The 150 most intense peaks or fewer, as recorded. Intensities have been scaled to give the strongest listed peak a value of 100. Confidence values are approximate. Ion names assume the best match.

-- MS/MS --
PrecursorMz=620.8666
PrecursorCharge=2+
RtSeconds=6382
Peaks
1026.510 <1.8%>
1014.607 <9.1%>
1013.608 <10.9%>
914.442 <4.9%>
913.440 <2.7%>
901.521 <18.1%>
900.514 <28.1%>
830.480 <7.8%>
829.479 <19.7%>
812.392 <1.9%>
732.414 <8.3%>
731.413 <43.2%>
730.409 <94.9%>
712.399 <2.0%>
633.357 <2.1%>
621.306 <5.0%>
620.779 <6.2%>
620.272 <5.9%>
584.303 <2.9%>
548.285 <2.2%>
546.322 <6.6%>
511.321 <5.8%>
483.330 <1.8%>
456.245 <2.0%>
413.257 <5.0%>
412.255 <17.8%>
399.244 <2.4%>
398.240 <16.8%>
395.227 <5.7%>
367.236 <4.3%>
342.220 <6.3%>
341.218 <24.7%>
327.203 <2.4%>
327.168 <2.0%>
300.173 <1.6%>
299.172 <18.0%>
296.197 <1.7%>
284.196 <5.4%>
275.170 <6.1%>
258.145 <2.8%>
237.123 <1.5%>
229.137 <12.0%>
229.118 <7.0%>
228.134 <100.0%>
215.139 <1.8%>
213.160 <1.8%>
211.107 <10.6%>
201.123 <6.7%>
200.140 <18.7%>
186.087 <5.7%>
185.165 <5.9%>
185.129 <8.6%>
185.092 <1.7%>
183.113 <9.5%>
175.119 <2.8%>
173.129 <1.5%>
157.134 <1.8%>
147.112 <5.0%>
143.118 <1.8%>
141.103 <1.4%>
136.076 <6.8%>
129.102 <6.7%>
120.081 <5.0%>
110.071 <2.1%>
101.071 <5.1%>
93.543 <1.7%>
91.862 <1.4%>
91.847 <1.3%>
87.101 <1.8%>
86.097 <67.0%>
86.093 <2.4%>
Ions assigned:
- 147.112: y1+
- 275.170: y2+
- 546.322: y5+
- 633.357: y6+
- 730.409: y7+
- 829.479: y8+
- 900.514: y9+
- 228.134: b2+
- 341.218: b3+
- 412.255: b4+
- 511.321: b5+
- 129.102: y1-H2O+
- 258.145: y2-NH3+
- 712.399: y7-H2O+
- 211.107: b2-NH3+
- 395.227: b4-NH3+
- 200.140: a2+
- 483.330: a5+
- 157.134: int(IA-CO)
- 185.092: int(PS)
- 185.129: int(IA)
- 284.196: int(IAV)
- 299.172: int(NIA)
- 398.240: int(NIAV)
- 456.245: int(PSTGL)
- 584.303: int(PSTGLQ)
- 86.097: imm. L/I
- 101.071: imm. Q
- 87.101: imm. L/I isotope
- 229.137: b2+ isotope
- 300.173: int(NIA) isotope
- 342.220: b3+ isotope
- 399.244: int(NIAV) isotope
- 413.257: b4+ isotope
- 731.413: y7+ isotope
- 732.414: y7+ 2nd isotope
- 830.480: y8+ isotope
- 901.521: y9+ isotope
Possible identities:
#1 INIAVPSTGLQK, probability 99%
Error: -0.0 ppm | Intensity explained: 82% | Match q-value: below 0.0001 | Order not shown by the fragments: I1-N2, T8-L10

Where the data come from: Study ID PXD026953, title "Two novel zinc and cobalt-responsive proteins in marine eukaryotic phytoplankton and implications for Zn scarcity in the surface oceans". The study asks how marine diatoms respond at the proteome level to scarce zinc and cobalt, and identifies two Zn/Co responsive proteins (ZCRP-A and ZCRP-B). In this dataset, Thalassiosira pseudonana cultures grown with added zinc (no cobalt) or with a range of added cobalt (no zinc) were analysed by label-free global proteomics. Sample details: organism: Thalassiosira pseudonana; strain: CCMP1335; material: whole cells; treatment: zinc added (no cobalt); time: log phase; medium: EDTA-buffered trace metal seawater medium. Proteins were proteolysed with trypsin. Instrument: Q Exactive.